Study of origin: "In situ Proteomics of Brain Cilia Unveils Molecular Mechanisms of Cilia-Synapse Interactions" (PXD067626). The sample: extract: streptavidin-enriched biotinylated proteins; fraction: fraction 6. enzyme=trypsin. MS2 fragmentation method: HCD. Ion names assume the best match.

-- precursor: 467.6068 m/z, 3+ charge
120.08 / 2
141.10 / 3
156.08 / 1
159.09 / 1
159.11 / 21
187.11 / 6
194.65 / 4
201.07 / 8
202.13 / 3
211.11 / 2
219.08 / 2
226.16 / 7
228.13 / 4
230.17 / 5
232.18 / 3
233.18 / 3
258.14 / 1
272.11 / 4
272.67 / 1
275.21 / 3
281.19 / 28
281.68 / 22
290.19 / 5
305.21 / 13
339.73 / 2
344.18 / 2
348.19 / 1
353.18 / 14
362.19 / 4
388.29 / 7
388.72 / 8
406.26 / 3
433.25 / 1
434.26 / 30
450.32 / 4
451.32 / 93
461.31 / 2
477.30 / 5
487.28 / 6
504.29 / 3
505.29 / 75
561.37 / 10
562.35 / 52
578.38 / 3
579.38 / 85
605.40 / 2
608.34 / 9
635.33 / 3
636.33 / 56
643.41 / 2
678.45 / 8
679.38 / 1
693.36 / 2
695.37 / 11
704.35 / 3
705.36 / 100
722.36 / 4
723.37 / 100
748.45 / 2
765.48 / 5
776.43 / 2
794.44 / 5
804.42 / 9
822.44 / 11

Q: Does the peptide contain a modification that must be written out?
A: Yes - a TMTpro tag on the N-terminus and a TMTpro tag on K7.

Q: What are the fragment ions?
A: 159.11 int(SV-CO); 187.11 int(SV); 201.07 int(MS-H2O); 219.08 int(MS); 226.16 y(1)++; 228.13 int(VQ); 281.68 y(2)-NH3++; 290.19 y(2)++; 305.21 intact tag; 339.73 y(3)++; 406.26 a(1)+; 434.26 b(1)+; 451.32 y(1)+; 477.30 a(2)+; 487.28 b(2)-H2O+; 505.29 b(2)+; 561.37 y(2)-H2O+; 562.35 y(2)-NH3+; 579.38 y(2)+; 608.34 a(3)+; 636.33 b(3)+; 678.45 y(3)+; 695.37 a(4)+; 705.36 b(4)-H2O+; 723.37 b(4)+; 748.45 y(4)-NH3+; 765.48 y(4)+; 794.44 a(5)+; 804.42 b(5)-H2O+; 822.44 b(5)+

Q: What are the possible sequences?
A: (+304.21)-EAMSVQK(+304.21)
Certainty: 99%

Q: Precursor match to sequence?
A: From the calculated m/z, 467.6070, an error of -0.3 ppm follows.

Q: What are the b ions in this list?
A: b1, b2, b3, b4 and b5.

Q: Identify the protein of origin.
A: NADP-dependent malic enzyme, mitochondrial (Me3, Q8BMF3), residues 597 to 603.

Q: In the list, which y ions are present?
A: y1, y2, y3 and y4.